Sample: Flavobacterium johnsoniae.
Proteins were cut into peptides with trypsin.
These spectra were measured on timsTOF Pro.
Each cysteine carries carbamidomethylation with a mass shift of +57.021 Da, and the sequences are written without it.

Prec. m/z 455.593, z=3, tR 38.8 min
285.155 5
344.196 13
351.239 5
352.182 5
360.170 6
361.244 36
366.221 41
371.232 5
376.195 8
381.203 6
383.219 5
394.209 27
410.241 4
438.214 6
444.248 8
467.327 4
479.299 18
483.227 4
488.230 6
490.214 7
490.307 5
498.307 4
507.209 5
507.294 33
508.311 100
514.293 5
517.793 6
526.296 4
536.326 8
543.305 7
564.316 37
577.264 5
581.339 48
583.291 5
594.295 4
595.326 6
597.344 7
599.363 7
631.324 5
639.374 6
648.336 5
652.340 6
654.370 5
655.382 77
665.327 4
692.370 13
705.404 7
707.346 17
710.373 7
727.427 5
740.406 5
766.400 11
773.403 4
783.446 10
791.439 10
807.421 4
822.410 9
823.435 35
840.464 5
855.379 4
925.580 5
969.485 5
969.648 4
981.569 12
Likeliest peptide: EGKPLGQFFTLK (prob. 90%)
Explained intensity: 57% | Cleavages seen: 5 of 11 | Protein: SusC-like TonB-dependent receptor (Fjoh_3127, A5FF77) | Protein positions: 807-818 | Species: Flavobacterium johnsoniae | Observed mass: 1363.757 Da
What each peak is: 508.311 y4, 655.382 y5, 581.339 y10-NH3²⁺, 564.316 b6-H2O, 361.244 y3, 823.435 y7-NH3, 507.294 b5-H2O, 394.209 b4-H2O, 692.370 b7-H2O, 766.400 y6-NH3, 783.446 y6, 710.373 b7, 490.307 y4-H2O, 383.219 y6-H2O²⁺, 840.464 y7